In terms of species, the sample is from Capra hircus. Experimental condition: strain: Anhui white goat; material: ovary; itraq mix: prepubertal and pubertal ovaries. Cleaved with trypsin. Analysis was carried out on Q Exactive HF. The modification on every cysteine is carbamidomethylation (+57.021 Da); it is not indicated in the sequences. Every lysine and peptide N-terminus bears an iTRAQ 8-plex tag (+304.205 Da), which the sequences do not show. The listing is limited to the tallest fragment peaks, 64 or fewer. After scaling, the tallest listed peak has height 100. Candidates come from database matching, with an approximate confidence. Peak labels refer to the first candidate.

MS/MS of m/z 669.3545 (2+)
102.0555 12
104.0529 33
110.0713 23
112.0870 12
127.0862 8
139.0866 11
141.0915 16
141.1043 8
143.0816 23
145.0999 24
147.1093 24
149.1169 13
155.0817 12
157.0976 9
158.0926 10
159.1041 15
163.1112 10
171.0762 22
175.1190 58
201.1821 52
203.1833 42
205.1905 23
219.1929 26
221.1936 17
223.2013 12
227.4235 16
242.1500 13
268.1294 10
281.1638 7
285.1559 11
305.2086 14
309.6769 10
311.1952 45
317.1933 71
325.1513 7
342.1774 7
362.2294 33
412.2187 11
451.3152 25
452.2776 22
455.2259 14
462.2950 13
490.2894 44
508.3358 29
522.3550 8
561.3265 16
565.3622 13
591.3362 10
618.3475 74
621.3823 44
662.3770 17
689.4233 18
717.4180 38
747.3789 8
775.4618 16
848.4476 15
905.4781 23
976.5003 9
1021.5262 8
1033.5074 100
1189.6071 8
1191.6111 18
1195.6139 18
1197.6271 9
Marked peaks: 175.1190 = y1 +R, 317.1933 = y3 +AA, 747.3789 = y7, 976.5003 = y10 +GAT, 362.2294 = b1 +G, 490.2894 = b3 +GA, 591.3362 = b4 +T, 662.3770 = b5 +A, 775.4618 = b6 +L, 1021.5262 = b8 +MD, 158.0926 = y1-NH3, 462.2950 = a3, 104.0529 = imm. M, 112.0870 = imm. R-NH3
Candidate: GGATALMDAAR, confident, 99%
Elemental formula: C48[13C]7H96N17[15N]O18S; Precursor mass error: -9.8 ppm; Intensity explained: 25%; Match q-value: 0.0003; Protein match: KEN domain-containing protein (A0A8C2SIV4); Protein positions: 166-176; Measured neutral mass: 1336.694 Da